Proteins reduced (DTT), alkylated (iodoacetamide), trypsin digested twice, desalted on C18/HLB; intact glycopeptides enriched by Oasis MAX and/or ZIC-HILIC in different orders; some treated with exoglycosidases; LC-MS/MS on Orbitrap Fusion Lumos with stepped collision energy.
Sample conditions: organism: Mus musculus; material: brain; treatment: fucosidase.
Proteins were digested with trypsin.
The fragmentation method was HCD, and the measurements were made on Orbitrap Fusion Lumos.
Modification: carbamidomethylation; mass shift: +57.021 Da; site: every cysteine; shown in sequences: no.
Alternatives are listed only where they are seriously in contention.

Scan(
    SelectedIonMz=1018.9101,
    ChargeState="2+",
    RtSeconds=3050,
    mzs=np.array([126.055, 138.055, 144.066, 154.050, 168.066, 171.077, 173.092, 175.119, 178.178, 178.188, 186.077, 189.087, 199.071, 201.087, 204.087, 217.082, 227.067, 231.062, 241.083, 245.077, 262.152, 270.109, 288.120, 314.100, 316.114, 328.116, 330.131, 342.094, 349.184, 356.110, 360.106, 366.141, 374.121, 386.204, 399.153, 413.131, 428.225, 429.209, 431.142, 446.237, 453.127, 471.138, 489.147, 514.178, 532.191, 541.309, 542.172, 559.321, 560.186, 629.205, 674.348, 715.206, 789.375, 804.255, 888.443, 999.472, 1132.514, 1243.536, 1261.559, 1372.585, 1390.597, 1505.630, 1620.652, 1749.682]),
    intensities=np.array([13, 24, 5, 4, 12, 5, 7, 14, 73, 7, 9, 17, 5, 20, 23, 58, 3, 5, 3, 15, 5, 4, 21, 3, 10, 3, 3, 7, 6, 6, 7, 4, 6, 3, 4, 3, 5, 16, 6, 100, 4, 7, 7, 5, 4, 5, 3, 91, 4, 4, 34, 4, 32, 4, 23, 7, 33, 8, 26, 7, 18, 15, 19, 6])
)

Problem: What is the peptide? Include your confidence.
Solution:
1. SEAEDDEEDEVDDLPSSR (very strong, 99%)

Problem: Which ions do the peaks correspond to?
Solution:
ion	m/z
y4	446.237
y5	559.321
b2	217.082
y6	674.348
y10	1132.514
y7	789.375
y11	1261.559
y8	888.443
b3	288.120
int. EA	201.087
y14	1620.652
y12	1390.597
a2	189.087
y4-NH3	429.209
int. ED	245.077
y13	1505.630
y1	175.119
int. AED	316.114
y11-H2O	1243.536
y12-H2O	1372.585
int. EDD-H2O	342.094
int. EDD	360.106
y9-H2O	999.472
int. EA-CO	173.092
int. EDDE	489.147
y3	349.184
int. DEE	374.121
int. DEE-H2O	356.110
int. AEDD	431.142
y5-H2O	541.309
y4-H2O	428.225
y2	262.152
b5-H2O	514.178
int. DD	231.062
b2-H2O	199.071
b5	532.191
b4-H2O	399.153
b3-H2O	270.109
b6-H2O	629.205
int. ED-H2O	227.067
int. EAE	330.131

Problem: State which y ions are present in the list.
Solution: y1, y2, y3, y4, y5, y6, y7, y8, y10, y11, y12, y13 and y14.

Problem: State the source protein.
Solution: Kinase suppressor of Ras 1 (Ksr1, Q61097, Mus musculus), residues 518 to 535.

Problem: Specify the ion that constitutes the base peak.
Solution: The annotation at m/z 446.237 is y4, which stands for the last 4 residues (PSSR), charge 1+.

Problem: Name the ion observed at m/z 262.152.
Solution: mz=262.152; ion=y2; description=the last 2 residues (SR), charge 1+